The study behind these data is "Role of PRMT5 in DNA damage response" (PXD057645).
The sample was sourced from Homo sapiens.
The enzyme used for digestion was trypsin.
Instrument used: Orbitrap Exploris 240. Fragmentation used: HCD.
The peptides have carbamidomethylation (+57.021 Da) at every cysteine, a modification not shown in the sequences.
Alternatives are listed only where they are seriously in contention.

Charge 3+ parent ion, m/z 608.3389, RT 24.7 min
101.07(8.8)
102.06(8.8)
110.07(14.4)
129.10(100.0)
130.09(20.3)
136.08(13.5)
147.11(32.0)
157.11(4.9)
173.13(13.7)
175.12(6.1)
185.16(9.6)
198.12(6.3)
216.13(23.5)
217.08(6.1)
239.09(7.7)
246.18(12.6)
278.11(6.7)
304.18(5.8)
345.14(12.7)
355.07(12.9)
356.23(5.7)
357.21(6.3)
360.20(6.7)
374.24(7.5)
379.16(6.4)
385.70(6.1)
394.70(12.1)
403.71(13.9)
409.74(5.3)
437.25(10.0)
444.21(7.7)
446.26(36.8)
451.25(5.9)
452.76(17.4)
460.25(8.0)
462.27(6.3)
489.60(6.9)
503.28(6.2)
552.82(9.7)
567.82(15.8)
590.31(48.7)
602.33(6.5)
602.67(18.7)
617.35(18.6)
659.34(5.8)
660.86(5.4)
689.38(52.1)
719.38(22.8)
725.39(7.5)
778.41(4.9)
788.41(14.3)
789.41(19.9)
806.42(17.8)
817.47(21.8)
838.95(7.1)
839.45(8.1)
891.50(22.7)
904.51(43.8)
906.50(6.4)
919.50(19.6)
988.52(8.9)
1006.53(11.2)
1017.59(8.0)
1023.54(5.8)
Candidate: RFKGTESISKVSEQVK - 99%
Precursor mass error: +0.0 ppm | Intensity explained: 81% | Cleavages seen: 11 of 15 | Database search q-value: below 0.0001 | Protein match: Peptidyl-prolyl cis-trans isomerase FKBP3 (FKBP3, Q00688) | Location: 71-86 | Taxon: Homo sapiens | Measured neutral mass: 1821.995 Da
Annotated peaks: [(129.10, "y1-H2O+"), (689.38, "y6+"), (590.31, "y5+"), (904.51, "y8+"), (147.11, "y1+"), (216.13, "SK internal"), (719.38, "b6+"), (891.50, "a8+"), (817.47, "y7+"), (130.09, "y1-NH3+"), (789.41, "b14++"), (919.50, "b8+"), (602.67, "precursor-NH3+++"), (617.35, "b11++"), (806.42, "b7+"), (452.76, "y8++"), (567.82, "b10++"), (788.41, "b7-H2O+"), (403.71, "b7++"), (345.14, "SEQ internal"), (246.18, "y2+"), (394.70, "b7-H2O++"), (1006.53, "b9+"), (552.82, "y10++"), (988.52, "b9-H2O+"), (102.06, "immonium E"), (101.07, "immonium Q"), (839.45, "b15++ iso1"), (1017.59, "y9+"), (460.25, "b8++"), (444.21, "VSEQ internal"), (725.39, "b13++"), (374.24, "y3+"), (838.95, "b15++"), (360.20, "b6++"), (602.33, "precursor-H2O+++"), (198.12, "SK-H2O internal"), (357.21, "y3-NH3+"), (503.28, "y4+"), (217.08, "ES internal"), (451.25, "b8-H2O++"), (659.34, "y12-NH3++"), (304.18, "b2+"), (356.23, "y3-H2O+"), (660.86, "b12++"), (778.41, "a7+")]